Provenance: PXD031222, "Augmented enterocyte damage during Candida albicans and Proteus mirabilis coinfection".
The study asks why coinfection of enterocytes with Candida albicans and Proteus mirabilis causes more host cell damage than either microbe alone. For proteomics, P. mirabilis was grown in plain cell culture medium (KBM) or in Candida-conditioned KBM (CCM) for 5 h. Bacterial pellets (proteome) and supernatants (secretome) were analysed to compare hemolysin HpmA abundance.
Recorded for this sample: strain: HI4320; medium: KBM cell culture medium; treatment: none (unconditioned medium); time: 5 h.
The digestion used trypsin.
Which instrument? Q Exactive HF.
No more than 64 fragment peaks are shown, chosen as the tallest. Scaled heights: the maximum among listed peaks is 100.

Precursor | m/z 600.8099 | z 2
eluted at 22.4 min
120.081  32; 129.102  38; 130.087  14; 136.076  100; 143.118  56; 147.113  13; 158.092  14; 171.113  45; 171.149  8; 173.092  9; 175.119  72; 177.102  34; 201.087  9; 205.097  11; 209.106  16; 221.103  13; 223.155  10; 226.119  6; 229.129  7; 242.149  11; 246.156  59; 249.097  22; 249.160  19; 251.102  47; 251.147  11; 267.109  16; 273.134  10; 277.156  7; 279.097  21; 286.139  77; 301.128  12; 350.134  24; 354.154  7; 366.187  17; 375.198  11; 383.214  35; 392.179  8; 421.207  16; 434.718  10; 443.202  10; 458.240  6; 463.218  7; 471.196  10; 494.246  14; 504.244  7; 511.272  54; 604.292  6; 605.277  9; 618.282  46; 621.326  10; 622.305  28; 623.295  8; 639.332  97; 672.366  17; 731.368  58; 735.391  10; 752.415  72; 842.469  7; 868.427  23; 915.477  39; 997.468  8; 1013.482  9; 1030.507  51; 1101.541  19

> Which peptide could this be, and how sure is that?
- VADYLQQHAR (99%)

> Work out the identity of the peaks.
m/z 136.076: imm. Y
m/z 143.118: a2
m/z 158.092: y1-NH3
m/z 171.113: b2
m/z 175.119: y1
m/z 229.129: y2-NH3
m/z 242.149: LQ internal
m/z 246.156: y2
m/z 249.160: YL-CO internal
m/z 251.102: DY-CO internal
m/z 277.156: YL internal
m/z 279.097: DY internal
m/z 286.139: b3
m/z 350.134: ADY internal
m/z 366.187: y3-NH3
m/z 383.214: y3
m/z 392.179: DYL internal
m/z 458.240: y7^2
m/z 463.218: ADYL internal
m/z 494.246: y4-NH3
m/z 511.272: y4
m/z 622.305: y5-NH3
m/z 639.332: y5
m/z 735.391: y6-NH3
m/z 752.415: y6
m/z 915.477: y7
m/z 1013.482: y8-NH3
m/z 1030.507: y8
m/z 1101.541: y9
Another precursor seems to contribute: GFEHLNEEAR (2+), giving b2 205.097, y3 375.198, b4 471.196, y4 504.244, y5 618.282, y6 731.368, y7 868.427, y8 997.468